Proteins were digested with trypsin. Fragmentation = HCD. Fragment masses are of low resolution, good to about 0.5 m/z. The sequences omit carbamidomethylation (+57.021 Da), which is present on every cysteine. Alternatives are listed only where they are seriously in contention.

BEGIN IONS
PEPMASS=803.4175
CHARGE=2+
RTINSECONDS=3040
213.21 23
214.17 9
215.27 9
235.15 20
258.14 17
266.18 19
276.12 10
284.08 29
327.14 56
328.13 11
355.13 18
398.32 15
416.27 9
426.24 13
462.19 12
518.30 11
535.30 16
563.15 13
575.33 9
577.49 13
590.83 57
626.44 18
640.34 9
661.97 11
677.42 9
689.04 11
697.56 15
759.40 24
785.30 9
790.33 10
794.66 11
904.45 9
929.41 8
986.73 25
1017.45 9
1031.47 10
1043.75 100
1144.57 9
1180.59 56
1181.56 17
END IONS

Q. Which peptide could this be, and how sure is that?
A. SPVAPHLAEELWEK [99%]

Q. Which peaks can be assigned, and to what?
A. {"258.14": "y(2)-H2O", "266.18": "b(3)-H2O", "276.12": "y(2)", "284.08": "b(3)", "327.14": "a(4)", "355.13": "b(4)", "462.19": "y(3)", "575.33": "y(4)", "626.44": "y(10)++", "661.97": "y(11)++", "794.66": "p-H2O++", "904.45": "y(7)", "1017.45": "y(8)", "1031.47": "b(10)", "1144.57": "b(11)"}

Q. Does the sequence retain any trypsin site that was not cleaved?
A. There are none.